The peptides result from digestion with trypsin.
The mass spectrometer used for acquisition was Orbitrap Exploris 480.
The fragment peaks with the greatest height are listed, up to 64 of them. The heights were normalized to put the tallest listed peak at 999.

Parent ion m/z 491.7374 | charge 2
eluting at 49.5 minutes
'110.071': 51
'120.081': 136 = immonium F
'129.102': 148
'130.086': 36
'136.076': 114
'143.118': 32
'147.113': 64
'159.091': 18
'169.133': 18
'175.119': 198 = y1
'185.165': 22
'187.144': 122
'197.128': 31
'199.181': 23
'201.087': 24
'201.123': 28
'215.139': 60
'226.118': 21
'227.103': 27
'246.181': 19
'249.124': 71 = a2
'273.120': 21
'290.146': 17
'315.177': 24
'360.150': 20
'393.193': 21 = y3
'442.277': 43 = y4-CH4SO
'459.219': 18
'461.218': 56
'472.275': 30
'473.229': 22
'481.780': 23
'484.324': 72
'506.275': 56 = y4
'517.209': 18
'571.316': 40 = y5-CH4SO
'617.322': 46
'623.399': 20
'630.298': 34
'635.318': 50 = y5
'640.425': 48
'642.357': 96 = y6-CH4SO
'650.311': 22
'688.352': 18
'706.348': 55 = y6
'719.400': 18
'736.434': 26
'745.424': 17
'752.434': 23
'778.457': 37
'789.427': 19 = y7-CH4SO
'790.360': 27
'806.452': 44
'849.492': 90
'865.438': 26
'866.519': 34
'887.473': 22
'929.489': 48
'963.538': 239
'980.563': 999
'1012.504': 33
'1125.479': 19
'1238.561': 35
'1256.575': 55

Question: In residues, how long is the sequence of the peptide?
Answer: Peptide length = 8 residues.

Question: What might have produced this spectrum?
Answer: EFAELM(+15.99)AR, probability 99%

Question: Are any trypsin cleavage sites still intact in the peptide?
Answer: Zero.

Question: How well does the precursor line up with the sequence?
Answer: The error is +1.3 ppm relative to the theoretical m/z of 491.7368.